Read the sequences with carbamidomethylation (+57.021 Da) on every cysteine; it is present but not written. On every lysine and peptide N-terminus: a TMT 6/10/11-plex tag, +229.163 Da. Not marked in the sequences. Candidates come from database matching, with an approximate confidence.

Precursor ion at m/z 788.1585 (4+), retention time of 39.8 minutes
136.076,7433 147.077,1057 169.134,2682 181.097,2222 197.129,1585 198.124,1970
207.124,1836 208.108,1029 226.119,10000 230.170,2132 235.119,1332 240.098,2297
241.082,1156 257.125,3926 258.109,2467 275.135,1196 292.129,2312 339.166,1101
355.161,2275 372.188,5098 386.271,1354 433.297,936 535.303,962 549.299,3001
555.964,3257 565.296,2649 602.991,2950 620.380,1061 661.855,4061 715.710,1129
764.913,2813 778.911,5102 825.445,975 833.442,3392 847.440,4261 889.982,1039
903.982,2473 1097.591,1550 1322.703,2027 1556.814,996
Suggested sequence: RPTEQQQPQPHHIPTSAPVYQQPQQ, high
Mods: only the fixed ones | Intensity explained: 77% | Taxon: Mus musculus | Cleavage: one end was not made by the enzyme
Fragment ions:
147.077	y1
275.135	y2
372.188	y3
386.271	b1
1097.591	b7
549.299	b7++
1322.703	b9
661.855	b9++
1556.814	b11
778.911	b11++
847.440	b12++
565.296	b12+++
903.982	b13++
602.991	b13+++
257.125	y2-H2O
258.109	y2-NH3
355.161	y3-NH3
169.134	internal PV-CO
197.129	internal PV
198.124	internal QP-CO
207.124	internal PH-CO
226.119	internal QP
235.119	internal PH
292.129	internal YQ
136.076	immonium Y
230.170	whole tag

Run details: Origin (species): Mus musculus. Experimental condition: material: liver. Peptides were produced with trypsin as the protease. Run on Q Exactive HF.